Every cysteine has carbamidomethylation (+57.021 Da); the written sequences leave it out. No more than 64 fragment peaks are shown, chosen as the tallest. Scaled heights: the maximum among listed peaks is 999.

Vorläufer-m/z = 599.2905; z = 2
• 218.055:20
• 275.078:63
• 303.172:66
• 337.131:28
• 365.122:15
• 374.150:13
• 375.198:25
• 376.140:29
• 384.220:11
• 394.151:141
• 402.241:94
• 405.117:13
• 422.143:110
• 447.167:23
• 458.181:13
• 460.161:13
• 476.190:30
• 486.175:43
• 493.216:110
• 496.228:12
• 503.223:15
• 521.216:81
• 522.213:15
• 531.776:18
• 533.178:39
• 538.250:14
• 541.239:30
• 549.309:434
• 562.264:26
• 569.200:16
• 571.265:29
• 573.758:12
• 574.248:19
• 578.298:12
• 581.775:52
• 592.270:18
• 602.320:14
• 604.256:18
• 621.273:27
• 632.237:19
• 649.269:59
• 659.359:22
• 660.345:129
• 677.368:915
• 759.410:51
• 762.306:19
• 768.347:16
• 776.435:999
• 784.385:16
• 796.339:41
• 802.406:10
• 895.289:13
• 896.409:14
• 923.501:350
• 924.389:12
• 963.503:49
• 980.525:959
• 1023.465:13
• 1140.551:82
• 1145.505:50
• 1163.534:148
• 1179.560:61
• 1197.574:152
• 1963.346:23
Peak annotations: 303.172 (y2 +QR); 402.241 (y3 +V); 549.309 (y4 +F); 677.368 (y5 +Q); 776.435 (y6 +V); 923.501 (y7 +F); 980.525 (y8 +G); 1140.551 (y9 +C); 218.055 (b2 +GC); 275.078 (b3 +G); 422.143 (b4 +F); 521.216 (b5 +V); 649.269 (b6 +Q); 796.339 (b7 +F); 1023.465 (b9 +VQ); 660.345 (y5-NH3); 759.410 (y6-NH3); 963.503 (y8-NH3); 562.264 (y9-NH3++); 632.237 (b6-NH3); 394.151 (a4); 493.216 (a5); 621.273 (a6); 768.347 (a7); 1197.574 (precursor); 365.122 (int(CGF)); 375.198 (int(FVQ))
First choice: GCGFVQFVQR
Certainty: secure, 99%
Other possibilities: nothing close
Modified residues: only the fixed ones; Chemical formula: C53H80N16O14S; Calculated mass: 1196.5761 Da; Mass error: -8.0 ppm; Share of listed intensity explained: 84%; Bond coverage: 9 of 9; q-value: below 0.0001; From protein: RRM domain-containing protein (PDIGIT_LOCUS12412, A0A9W4XSQ4); Taxon: Periconia digitata

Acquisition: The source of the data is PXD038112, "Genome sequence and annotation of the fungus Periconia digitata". Sample origin: Periconia digitata. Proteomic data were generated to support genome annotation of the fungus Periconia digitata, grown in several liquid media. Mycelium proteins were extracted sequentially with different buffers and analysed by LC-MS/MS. The sample: strain: Y3 (CNCM I-4278); material: mycelium. Peptides were generated by digestion with trypsin. Data were collected on timsTOF Pro.